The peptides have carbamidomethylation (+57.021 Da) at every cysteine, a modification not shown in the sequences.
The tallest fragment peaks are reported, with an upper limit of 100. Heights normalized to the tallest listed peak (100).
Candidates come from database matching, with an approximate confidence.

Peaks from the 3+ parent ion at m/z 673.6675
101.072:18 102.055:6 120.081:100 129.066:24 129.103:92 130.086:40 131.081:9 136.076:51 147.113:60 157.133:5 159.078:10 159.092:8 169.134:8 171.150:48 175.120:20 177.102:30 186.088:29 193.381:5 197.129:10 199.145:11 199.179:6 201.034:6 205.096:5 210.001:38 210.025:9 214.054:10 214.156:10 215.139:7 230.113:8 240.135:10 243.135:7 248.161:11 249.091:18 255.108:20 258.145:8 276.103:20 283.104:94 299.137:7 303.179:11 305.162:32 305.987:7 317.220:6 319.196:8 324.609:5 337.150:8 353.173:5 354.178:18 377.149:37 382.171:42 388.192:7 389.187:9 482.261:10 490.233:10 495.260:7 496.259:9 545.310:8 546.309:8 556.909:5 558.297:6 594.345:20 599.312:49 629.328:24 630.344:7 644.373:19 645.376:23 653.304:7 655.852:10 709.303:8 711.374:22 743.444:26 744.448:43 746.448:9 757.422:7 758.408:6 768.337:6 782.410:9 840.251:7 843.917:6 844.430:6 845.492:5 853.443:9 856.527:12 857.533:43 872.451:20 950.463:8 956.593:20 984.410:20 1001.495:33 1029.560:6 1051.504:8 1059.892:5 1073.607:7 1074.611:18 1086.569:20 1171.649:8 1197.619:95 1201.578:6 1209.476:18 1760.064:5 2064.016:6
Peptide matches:
1. AGGFTM[Oxidation]QLPVEDKFYATK [99%]
Mass error: -0.6 ppm; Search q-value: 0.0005; Taxon: Clostridioides difficile; Measured neutral mass: 2017.981 Da
Fragment matches: 101.072 (a2) | 102.055 (immonium E) | 120.081 (immonium F) | 129.066 (b2) | 129.103 (y1-H2O) | 130.086 (y1-NH3) | 136.076 (immonium Y) | 147.113 (y1) | 186.088 (b3) | 248.161 (y2) | 319.196 (y3) | 377.149 (int(TM[Oxidation]Q)) | 389.187 (int(M[Oxidation]QL)) | 482.261 (y4) | 490.233 (int(TM[Oxidation]QL)) | 599.312 (y10++) | 629.328 (y5) | 655.852 (y11++) | 709.303 (b7) | 711.374 (y12-NH3++) | 757.422 (y6) | 843.917 (y14++) | 872.451 (y7) | 1001.495 (y8) | 1197.619 (y10)

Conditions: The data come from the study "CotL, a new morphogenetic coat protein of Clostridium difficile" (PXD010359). The biological material was derived from Clostridioides difficile 630. The proteins had been digested by trypsin. Which instrument and fragmentation? Q Exactive HF and HCD.